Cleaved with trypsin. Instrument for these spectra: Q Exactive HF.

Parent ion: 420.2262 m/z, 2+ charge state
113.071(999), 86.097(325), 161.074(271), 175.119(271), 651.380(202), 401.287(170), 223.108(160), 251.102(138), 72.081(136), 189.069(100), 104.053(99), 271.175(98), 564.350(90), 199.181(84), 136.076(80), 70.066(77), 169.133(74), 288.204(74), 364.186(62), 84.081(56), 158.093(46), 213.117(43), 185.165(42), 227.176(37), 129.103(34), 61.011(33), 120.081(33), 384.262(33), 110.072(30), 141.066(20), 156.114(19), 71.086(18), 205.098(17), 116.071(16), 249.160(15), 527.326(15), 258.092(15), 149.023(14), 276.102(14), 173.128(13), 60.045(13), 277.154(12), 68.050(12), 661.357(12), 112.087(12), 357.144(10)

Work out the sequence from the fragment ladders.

Given a precursor m/z of 420.2262 and a charge of 2+, the neutral mass equals 838.438 Da.

y ions in order from the C-terminus, measured from water plus a proton (19.018):
y1 175.119: +156.101 = R
y2 288.204: +113.085 = L/I
y3 401.287: +113.083 = L/I
y4 564.350: +163.063 = Y
y5 651.380: +87.030 = S
From the end of the y ladder to the whole peptide (MH+): 188.07 = tentatively G + M, or S + T, order unknown

For the b series, read from the N-terminus and start from a proton (1.007):
b2 189.069: +188.062 = tentatively G + M, or S + T, order unknown
b3 276.102: +87.033 = S

From these steps alone: [188.062]SYLLR. Mass does not tell L from I, so L stands for either.

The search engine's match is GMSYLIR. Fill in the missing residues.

Gap 188.062 -> GM (188.062)
Calculated mass 838.437 Da; observed 838.438 Da.

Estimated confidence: 99%
Fragment ions: 175.119 (y1+), 288.204 (y2+), 401.287 (y3+), 564.350 (y4+), 651.380 (y5+), 189.069 (b2+), 276.102 (b3+), 158.093 (y1-NH3+), 271.175 (y2-NH3+), 384.262 (y3-NH3+), 258.092 (b3-H2O+), 161.074 (a2+), 199.181 (LI-CO internal), 223.108 (SY-CO internal), 227.176 (LI internal), 249.160 (YL-CO internal), 251.102 (SY internal), 277.154 (YL internal), 364.186 (SYL internal), 60.045 (imm S), 86.097 (imm L/I), 104.053 (imm M), 112.087 (imm R-NH3), 136.076 (imm Y)